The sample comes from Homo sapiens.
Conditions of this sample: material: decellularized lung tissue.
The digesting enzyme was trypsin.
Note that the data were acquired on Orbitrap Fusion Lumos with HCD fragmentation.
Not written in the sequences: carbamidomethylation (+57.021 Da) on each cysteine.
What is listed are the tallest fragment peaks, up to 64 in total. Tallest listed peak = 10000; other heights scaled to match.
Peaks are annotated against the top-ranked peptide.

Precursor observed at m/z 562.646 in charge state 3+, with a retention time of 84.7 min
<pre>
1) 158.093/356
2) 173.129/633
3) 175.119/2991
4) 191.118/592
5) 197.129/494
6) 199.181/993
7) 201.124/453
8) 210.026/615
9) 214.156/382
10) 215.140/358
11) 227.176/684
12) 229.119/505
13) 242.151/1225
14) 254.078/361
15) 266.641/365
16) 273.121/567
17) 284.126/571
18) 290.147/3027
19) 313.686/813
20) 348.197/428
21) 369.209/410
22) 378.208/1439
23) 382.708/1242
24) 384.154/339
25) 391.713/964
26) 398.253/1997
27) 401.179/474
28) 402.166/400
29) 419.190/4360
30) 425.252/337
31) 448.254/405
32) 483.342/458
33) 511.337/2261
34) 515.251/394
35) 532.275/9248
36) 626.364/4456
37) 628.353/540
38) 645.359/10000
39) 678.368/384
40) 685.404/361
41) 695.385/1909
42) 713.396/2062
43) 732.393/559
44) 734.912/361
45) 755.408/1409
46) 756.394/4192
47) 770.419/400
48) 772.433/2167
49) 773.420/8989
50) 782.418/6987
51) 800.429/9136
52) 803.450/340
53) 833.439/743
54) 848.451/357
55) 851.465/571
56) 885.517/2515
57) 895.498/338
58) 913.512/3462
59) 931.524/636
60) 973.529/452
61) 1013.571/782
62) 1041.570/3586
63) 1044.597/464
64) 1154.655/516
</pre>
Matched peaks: {"175.119": "y1", "290.147": "y2", "419.190": "y3", "532.275": "y4", "266.641": "y4^2", "645.359": "y5", "773.420": "y6", "973.529": "y8", "398.253": "b4", "511.337": "b5", "626.364": "b6", "313.686": "b6^2", "713.396": "b7", "800.429": "b8", "913.512": "b9", "1041.570": "b10", "1154.655": "b11", "158.093": "y1-NH3", "273.121": "y2-NH3", "401.179": "y3-H2O", "402.166": "y3-NH3", "515.251": "y4-NH3", "755.408": "y6-H2O", "378.208": "y6-H2O^2", "191.118": "b4-NH3^2", "695.385": "b7-H2O", "348.197": "b7-H2O^2", "782.418": "b8-H2O", "391.713": "b8-H2O^2", "895.498": "b9-H2O", "448.254": "b9-H2O^2", "483.342": "a5", "685.404": "a7", "772.433": "a8", "885.517": "a9", "1013.571": "a10", "173.129": "internal SL-CO", "199.181": "internal LL-CO", "201.124": "internal SL", "214.156": "internal LQ-CO", "227.176": "internal LL", "229.119": "internal LN[+0.9840]", "242.151": "internal LQ"}
Proposed sequence: RLGALN[+0.9840]SSLQLLEDR - secure
Chemical formula: C71H124N22O25
Calculated mass: 1684.9108 Da
Intensity explained: 87%
Source protein: EMILIN-1 (EMILIN1, Q9Y6C2)
Protein positions: 789-803
Organism: Homo sapiens
Measured neutral mass: 1684.916 Da